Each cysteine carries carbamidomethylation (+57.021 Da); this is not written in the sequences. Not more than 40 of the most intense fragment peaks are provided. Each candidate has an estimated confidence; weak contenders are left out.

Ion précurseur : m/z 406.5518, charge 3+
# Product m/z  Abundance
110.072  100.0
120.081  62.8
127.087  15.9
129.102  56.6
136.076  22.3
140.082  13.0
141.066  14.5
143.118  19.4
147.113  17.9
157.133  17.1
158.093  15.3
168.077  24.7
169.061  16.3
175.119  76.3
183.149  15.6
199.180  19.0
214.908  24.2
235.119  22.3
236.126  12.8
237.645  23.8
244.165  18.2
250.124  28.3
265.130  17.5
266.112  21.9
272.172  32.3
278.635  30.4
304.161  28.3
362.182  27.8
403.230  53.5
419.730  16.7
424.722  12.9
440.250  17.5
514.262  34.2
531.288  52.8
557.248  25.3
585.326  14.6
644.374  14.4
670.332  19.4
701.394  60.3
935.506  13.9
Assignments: [(175.119, "y1 +R"), (304.161, "y2 +E"), (403.230, "y3 +V"), (531.288, "y4 +Q"), (644.374, "y5 +I"), (701.394, "y6 +G"), (419.730, "y7++ +H"), (935.506, "y8 +P"), (514.262, "y4-NH3"), (168.077, "b2-H2O"), (169.061, "b2-NH3"), (265.130, "b3-H2O"), (266.112, "b3-NH3"), (362.182, "b4-H2O"), (250.124, "b5-H2O++"), (557.248, "b6-NH3"), (278.635, "b6-H2O++"), (670.332, "b7-NH3"), (158.093, "a2"), (235.119, "int PH"), (110.072, "imm. H")]
ID: QGPPHGIQVER
Estimated confidence: firm
Elemental formula: C52H84N18O16 | Intensity explained: 62% | Cleavages seen: 8 of 10 | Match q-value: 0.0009 | Measured neutral mass: 1216.634 Da | Stretches of unproven order: Q1-P3

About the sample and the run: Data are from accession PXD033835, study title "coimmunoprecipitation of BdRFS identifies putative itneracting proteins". Material from Brachypodium distachyon was analysed. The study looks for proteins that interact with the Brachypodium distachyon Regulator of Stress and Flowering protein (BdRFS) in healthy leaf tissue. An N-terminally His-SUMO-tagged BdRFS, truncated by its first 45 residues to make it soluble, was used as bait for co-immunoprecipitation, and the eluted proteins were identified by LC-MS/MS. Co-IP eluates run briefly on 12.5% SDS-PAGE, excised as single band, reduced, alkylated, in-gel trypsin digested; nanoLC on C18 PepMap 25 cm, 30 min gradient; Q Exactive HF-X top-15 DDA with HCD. enzyme=trypsin. Fragmentation type: HCD.